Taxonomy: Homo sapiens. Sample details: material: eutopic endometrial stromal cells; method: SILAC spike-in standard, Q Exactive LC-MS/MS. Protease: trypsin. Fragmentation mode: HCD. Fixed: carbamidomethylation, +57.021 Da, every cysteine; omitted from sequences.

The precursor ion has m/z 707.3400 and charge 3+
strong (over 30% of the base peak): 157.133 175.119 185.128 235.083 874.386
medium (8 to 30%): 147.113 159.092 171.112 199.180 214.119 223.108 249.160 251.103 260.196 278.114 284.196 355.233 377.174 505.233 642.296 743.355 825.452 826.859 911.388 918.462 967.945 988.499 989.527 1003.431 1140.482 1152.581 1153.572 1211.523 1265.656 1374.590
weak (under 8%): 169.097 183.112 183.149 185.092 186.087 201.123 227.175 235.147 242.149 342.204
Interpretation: AIIGLYNYAHEMTHGASDR selected as M+1
Match probability: 90%
Not ruled out: -
Mods: none
Formula: C92H139N27O29S
Bonds covered: 13 of 18
Species: Homo sapiens
Measured neutral mass: 2118.998 Da (M+1 peak)
Annotated peaks: 157.133 (a2), 171.112 (int. IG), 175.119 (y1), 185.128 (b2), 199.180 (int. II-CO), 227.175 (int. II), 278.114 (int. YN), 284.196 (int. IIG), 355.233 (b4), 377.174 (y3), 505.233 (y5), 642.296 (y6), 743.355 (y7), 874.386 (y8), 911.388 (y16²⁺), 967.945 (y17²⁺), 1003.431 (y9), 1140.482 (y10), 1211.523 (y11), 1374.590 (y12)